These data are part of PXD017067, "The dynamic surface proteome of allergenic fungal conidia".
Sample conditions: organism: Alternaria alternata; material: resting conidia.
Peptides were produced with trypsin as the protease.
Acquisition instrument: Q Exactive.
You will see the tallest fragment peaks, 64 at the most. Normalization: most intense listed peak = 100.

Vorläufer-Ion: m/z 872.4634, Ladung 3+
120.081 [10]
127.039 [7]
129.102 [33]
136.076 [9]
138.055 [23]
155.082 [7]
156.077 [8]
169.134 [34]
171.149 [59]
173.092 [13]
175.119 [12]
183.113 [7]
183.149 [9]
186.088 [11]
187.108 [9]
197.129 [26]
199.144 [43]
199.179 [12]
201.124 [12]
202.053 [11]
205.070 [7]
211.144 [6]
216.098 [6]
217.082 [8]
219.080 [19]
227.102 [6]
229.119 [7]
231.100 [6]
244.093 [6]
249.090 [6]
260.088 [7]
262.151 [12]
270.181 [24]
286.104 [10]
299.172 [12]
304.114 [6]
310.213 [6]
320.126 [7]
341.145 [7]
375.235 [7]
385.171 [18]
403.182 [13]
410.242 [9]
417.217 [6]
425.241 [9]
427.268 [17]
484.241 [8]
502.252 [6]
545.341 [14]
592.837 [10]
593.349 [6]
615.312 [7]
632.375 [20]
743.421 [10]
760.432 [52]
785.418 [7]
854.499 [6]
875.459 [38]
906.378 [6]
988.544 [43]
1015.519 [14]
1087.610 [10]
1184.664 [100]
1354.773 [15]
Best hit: VVAM(ox)TESGDVKQGLPVLDQSGLISR
P(correct): 0.99
Modifications: oxidation on M4
Chemical formula: C111H191N31O39S
Cleavages seen: 14 of 24
Residues the ladder does not order: T5-Q12, G13-L14, G21-L22
Matched peaks: y11 1184.664; a2 171.149; y7 760.432; y9 988.544; b2 199.144; y8 875.459; internal PV-CO 169.134; internal PV 197.129; b3 270.181; y6 632.375; internal AM(ox) 219.080; internal KQGL 427.268; y13 1354.773; y5 545.341; internal QGL 299.172; y1 175.119; y2 262.151; internal IS 201.124; internal QG 186.088; y10 1087.610; y11^2 592.837; internal PVLD 425.241; internal LP-CO 183.149; internal ES 217.082; internal LD 229.119; y3 375.235; internal SGD 260.088; internal AM(ox)T 320.126; internal IS-H2O 183.113; internal QS 216.098; internal LP 211.144; b4 417.217; internal LPV 310.213; internal M(ox)T 249.090; internal DQ 244.093